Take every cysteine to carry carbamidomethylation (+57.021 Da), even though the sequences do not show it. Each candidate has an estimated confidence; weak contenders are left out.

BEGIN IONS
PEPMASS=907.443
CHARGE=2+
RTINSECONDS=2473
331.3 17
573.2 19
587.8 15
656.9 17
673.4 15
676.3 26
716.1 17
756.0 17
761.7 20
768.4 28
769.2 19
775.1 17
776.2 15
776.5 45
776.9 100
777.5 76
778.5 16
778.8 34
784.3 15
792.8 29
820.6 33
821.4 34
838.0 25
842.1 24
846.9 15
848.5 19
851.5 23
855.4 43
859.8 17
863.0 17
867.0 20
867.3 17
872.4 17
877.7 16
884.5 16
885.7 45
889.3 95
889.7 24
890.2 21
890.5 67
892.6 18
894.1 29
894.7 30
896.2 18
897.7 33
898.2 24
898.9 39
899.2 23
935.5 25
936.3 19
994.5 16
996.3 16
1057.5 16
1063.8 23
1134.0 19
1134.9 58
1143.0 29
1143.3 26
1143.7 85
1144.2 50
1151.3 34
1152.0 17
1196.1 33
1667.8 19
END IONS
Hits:
#1 FDSINSSKDFGGPSLSR (prob. 0.90)
PTMs: none | Calculated mass: 1812.8642 Da | Matched intensity: 12% | Residues whose order the peaks leave open: F1-D2, S3-I4, N5-S7, G11-R17
Fragment annotation: 673.4 -> y7, 820.6 -> y8, 935.5 -> y9, 1063.8 -> y10, 676.3 -> y13^2, 776.5 -> y15^2, 994.5 -> b9, 898.9 -> precursor-18^2

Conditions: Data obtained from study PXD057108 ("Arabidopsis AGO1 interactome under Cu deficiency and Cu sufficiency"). Taxon: Arabidopsis thaliana. Seedlings grown 12 days on Cu-sufficient or Cu-deficient plates; TST-AGO1 complexes purified on Strep-Tactin XT; short SDS-PAGE, in-gel trypsin digestion, C18 desalting; nanoLC C18 60 min gradient, Orbitrap Fusion positive DDA Top50 with CID ion-trap MS/MS. Sample conditions: strain: Col-0; material: seedlings; time: 12 days growth; extract: Strep-Tactin affinity purification of TST-AGO1 complexes. Proteins were cut into peptides with trypsin. Precursors were fragmented using CID; instrument: Orbitrap Fusion. Fragment tolerance: 0.5 m/z.